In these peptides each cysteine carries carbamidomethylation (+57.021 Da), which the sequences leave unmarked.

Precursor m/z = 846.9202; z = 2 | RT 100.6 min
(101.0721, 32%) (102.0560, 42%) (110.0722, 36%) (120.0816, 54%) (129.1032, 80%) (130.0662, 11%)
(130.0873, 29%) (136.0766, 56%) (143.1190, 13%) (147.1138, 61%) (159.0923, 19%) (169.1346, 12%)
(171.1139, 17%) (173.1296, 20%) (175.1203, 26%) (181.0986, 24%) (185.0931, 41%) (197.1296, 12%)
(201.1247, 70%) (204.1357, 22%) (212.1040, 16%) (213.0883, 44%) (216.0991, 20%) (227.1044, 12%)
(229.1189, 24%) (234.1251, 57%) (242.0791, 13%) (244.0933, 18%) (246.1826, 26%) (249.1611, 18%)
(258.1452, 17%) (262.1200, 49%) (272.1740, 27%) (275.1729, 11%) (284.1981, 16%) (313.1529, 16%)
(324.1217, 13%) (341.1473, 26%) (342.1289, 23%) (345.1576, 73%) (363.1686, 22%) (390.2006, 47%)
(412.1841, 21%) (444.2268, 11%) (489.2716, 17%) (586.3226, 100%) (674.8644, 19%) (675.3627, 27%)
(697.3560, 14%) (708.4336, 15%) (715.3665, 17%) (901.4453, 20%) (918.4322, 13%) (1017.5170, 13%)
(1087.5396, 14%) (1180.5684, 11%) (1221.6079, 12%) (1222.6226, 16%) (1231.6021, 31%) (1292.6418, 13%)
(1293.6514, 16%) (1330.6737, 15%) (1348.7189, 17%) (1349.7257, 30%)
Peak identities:
147.1138,y(1)+ +K
204.1357,y(2)+ +G
390.2006,y(4)+ +GE
489.2716,y(5)+ +V
586.3226,y(6)+ +P
715.3665,y(7)+ +E
901.4453,y(8)+ +W
1087.5396,y(10)+ +SV
1231.6021,y(12)+ +GS
1330.6737,y(13)+ +V
262.1200,b(2)+ +NF
363.1686,b(3)+ +T
129.1032,y(1)-H2O+
130.0873,y(1)-NH3+
697.3560,y(7)-H2O+
345.1576,b(3)-H2O+
444.2268,b(4)-H2O+
234.1251,a(2)+
244.0933,internal GEG
258.1452,internal TVG
102.0560,immonium E
120.0816,immonium F
159.0923,immonium W
Candidate: NFTVGSSVWEPVGEGK (prob. 99%)
Chemical formula: C76H113N19O25
Monoisotopic mass: 1691.8155 Da
Error: +6.1 ppm
Intensity explained: 48%
Bond coverage: 11 of 15
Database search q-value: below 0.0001
Protein: NADH dehydrogenase [ubiquinone] iron-sulfur protein 3, mitochondrial (ALI1, A0A1D8PJ73)
Species: Candida albicans

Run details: The sample was prepared from Candida albicans. Sample details: material: isolated mitochondria; extract: FASP trypsin digest. Digest: trypsin. Measured on LTQ Orbitrap Elite (HCD).